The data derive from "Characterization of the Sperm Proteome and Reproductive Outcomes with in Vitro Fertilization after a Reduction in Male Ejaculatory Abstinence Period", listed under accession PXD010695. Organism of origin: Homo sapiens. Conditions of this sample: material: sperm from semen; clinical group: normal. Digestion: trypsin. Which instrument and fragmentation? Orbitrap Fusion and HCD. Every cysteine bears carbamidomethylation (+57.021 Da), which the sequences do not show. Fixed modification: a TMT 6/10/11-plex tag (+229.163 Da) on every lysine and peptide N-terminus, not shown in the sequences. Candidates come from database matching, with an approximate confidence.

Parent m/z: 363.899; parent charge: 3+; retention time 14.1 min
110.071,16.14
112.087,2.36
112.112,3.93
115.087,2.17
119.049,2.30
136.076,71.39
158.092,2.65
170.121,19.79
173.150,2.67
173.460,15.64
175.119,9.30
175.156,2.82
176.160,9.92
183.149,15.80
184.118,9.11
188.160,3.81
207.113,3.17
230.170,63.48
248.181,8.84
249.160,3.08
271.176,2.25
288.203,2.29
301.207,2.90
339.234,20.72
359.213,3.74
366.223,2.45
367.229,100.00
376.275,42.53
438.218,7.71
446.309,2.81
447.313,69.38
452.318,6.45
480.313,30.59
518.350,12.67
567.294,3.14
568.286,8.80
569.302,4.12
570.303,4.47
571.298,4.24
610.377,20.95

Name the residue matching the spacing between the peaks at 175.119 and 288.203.
It works out to 113.084, which fits leucine or isoleucine (L/I) (residue mass 113.084).

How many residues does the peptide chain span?
7 residues long.

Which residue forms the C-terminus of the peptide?
R = arginine.

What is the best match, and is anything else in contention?
  HLPPQLR (prob. 85%)

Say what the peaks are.
b1: 367.229
intact tag: 230.170
b2: 480.313
a1: 339.234
Imm-H: 110.071
y1: 175.119
b1²⁺: 184.118
a2: 452.318
y1-NH3: 158.092
Imm-R-NH3: 112.087
y2: 288.203
y2-NH3: 271.176